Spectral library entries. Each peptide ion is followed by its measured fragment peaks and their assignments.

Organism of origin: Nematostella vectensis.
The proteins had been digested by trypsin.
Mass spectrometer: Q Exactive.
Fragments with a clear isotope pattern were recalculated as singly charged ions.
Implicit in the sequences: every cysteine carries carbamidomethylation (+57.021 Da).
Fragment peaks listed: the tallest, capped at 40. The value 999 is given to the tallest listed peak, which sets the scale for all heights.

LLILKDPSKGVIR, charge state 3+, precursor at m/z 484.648
{110.071, 159}
{120.081, 243}
{129.102, 829}
{130.086, 114}
{136.076, 293}
{147.113, 160}
{157.097, 236}
{157.134, 352}
{159.092, 93}
{175.119, 173} y1
{185.092, 116}
{185.129, 215}
{199.180, 361} a2
{227.175, 185} b2
{249.159, 111}
{276.153, 97}
{417.219, 104}
{423.275, 108}
{441.285, 999}
{444.292, 103} y4
{509.356, 166}
{516.289, 169}
{537.351, 220}
{686.395, 208}
{756.473, 612} y7
{765.355, 189}
{784.492, 189}
{785.472, 130}
{871.496, 130} y8
{878.437, 84}
{948.486, 138}
{999.596, 170} y9
{1026.463, 103}
{1052.579, 83}
{1112.679, 243} y10
{1133.581, 125}
{1140.588, 94}
{1154.554, 132}
{1225.761, 289} y11
{1267.626, 154}
Confidence in the match: high

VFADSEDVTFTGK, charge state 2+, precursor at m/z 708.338
{104.053, 196}
{110.072, 56}
{120.081, 884} immonium F
{129.103, 113} y1-H2O
{133.043, 65}
{146.063, 110}
{147.113, 81} y1
{191.084, 136}
{191.118, 103} int. FA-CO
{201.069, 84}
{204.135, 96} y2
{217.082, 80} int. SE
{219.080, 85}
{219.113, 78} int. FA
{219.149, 999} a2
{247.144, 590} b2
{258.144, 55}
{276.154, 59}
{305.181, 122} y3
{318.180, 58} b3
{330.113, 86}
{334.140, 70} int. FAD
{387.187, 63}
{405.198, 59}
{452.249, 119} y4
{552.265, 104}
{553.300, 196} y5
{652.365, 100} y6
{738.344, 95}
{767.392, 99} y7
{896.427, 84} y8
{983.466, 231} y9
{991.460, 86}
{1068.458, 160}
{1098.493, 321} y10
{1169.533, 695} y11
{1197.499, 103}
{1284.522, 89}
{1316.594, 83} y12
{1715.721, 103}
Confidence in the match: high

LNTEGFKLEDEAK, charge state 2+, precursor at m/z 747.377
{110.071, 33}
{120.080, 18} immonium F
{129.102, 183} y1-H2O
{130.087, 116} y1-NH3
{136.075, 18}
{147.113, 179} y1
{158.639, 15}
{175.119, 15}
{183.113, 56}
{203.103, 17} int. TE-CO
{211.108, 20} b2-NH3
{218.150, 124} y2
{223.342, 15}
{226.117, 14}
{228.134, 121} b2
{229.117, 17}
{231.099, 17} int. TE
{260.199, 20}
{302.098, 21}
{329.182, 100} b3
{347.192, 64} y3
{401.169, 20}
{462.222, 19} y4
{483.297, 19}
{591.263, 31} y5
{624.805, 20} y11-H2O^2
{685.071, 14}
{690.830, 72} y12^2
{704.347, 73} y6
{759.833, 18}
{1036.526, 91} y9
{1114.413, 18}
{1148.547, 21} y10-NH3
{1165.577, 24} y10
{1235.612, 21}
{1266.619, 133} y11
{1266.632, 27}
{1475.737, 71}
{1478.693, 18}
{1493.767, 999}
Confidence in the match: high

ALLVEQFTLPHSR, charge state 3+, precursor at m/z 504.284
{110.072, 69} immonium H
{120.081, 296} immonium F
{129.066, 62}
{129.102, 188}
{136.076, 102}
{147.113, 78}
{157.134, 715} a2
{159.092, 131}
{175.119, 110} y1
{185.129, 477} b2
{185.164, 348} int. LV-CO
{199.180, 92} int. LL-CO
{201.123, 93} int. VE-CO
{213.159, 180} int. LV
{227.175, 61} int. LL
{229.118, 103} int. VE
{235.107, 247}
{240.096, 133} int. EQ-H2O
{248.636, 126} y4^2
{258.107, 118} int. EQ
{262.149, 87} y2
{263.102, 72}
{298.211, 142} b3
{357.175, 36} int. VEQ
{470.201, 112}
{484.260, 122} y8-H2O^2
{488.213, 60}
{496.263, 999} y4
{540.268, 59}
{609.349, 199} y5
{630.382, 147}
{696.426, 71}
{710.391, 398} y6
{745.406, 63}
{857.463, 485} y7
{968.500, 152} y8-NH3
{985.511, 163} y8
{1096.552, 215} y9-H2O
{1114.568, 111} y9
{1213.629, 52} y10
Confidence in the match: high